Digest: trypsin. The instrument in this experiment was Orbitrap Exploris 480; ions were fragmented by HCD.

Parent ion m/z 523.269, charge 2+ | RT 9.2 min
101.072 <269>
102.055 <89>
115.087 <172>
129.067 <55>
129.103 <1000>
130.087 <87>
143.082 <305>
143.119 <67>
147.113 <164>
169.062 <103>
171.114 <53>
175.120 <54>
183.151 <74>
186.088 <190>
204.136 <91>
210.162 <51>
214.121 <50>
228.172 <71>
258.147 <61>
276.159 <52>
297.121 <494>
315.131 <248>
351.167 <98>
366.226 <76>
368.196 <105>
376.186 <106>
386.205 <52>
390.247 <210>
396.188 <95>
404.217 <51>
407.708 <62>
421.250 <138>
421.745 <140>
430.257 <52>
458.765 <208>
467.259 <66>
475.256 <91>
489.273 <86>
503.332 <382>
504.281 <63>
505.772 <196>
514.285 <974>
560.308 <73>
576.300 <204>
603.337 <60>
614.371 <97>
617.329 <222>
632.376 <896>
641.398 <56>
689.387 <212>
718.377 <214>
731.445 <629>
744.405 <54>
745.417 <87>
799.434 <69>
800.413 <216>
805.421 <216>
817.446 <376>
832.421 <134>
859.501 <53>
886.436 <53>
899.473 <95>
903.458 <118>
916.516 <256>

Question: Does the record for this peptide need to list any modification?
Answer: No reportable modification.

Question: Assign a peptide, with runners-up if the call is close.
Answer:
- AAANTGAIGDGK, probability 99%

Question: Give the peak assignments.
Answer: 147.113 is y1, 204.136 is y2, 376.186 is y4, 489.273 is y5, 560.308 is y6, 617.329 is y7, 718.377 is y8, 832.421 is y9, 903.458 is y10, 143.082 is b2, 214.121 is b3, 129.103 is y1-H2O, 130.087 is y1-NH3, 407.708 is y9-H2O++, 886.436 is y10-NH3, 115.087 is a2
Probable co-eluting peptide: KVQITAQEK (2+), giving 228.172 is b2, 276.159 is y2, 404.217 is y3, 475.256 is y4, 576.300 is y5, 641.398 is b6, 689.387 is y6, 817.446 is y7, 916.516 is y8